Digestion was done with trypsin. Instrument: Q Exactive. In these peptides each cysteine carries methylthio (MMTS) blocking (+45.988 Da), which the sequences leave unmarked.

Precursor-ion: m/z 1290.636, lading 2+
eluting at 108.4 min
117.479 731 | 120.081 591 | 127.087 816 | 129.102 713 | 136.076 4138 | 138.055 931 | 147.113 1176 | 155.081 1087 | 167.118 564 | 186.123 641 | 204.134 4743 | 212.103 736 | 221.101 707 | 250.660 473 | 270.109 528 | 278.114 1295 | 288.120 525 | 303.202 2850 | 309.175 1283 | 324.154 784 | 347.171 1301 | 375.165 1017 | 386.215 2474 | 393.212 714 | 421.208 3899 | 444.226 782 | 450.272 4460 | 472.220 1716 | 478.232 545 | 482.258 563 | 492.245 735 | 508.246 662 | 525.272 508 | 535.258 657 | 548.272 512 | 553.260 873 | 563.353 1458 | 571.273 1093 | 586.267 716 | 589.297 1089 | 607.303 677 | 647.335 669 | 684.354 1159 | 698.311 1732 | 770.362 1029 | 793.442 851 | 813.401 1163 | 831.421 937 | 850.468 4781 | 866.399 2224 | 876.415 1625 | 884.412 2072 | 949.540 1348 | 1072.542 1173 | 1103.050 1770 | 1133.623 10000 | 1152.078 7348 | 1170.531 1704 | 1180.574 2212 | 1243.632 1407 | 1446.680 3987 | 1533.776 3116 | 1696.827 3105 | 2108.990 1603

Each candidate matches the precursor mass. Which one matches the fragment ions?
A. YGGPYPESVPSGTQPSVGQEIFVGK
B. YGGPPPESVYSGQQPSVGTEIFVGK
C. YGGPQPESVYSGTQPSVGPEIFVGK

The peptide is YGGPPPESVYSGQQPSVGTEIFVGK (B).

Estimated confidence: 0.99
Identified fragments:
ion	m/z
imm. F	120.081
internal-GP-CO	127.087
y1-H2O	129.102
imm. Y	136.076
y1	147.113
internal-GP	155.081
y2-H2O	186.123
y2	204.134
internal-GGP	212.103
internal-GTE-H2O	270.109
b3	278.114
internal-GTE	288.120
y3	303.202
internal-PPE	324.154
a4	347.171
b4	375.165
internal-PPPE	421.208
a5	444.226
y4	450.272
b5	472.220
y5	563.353
internal-PSVGTE	571.273
b7	698.311
y7	793.442
y8	850.468
b9-H2O	866.399
b9	884.412
y9	949.540
y11	1133.623
y22++	1152.078
y23++	1180.574
y15	1533.776
y16	1696.827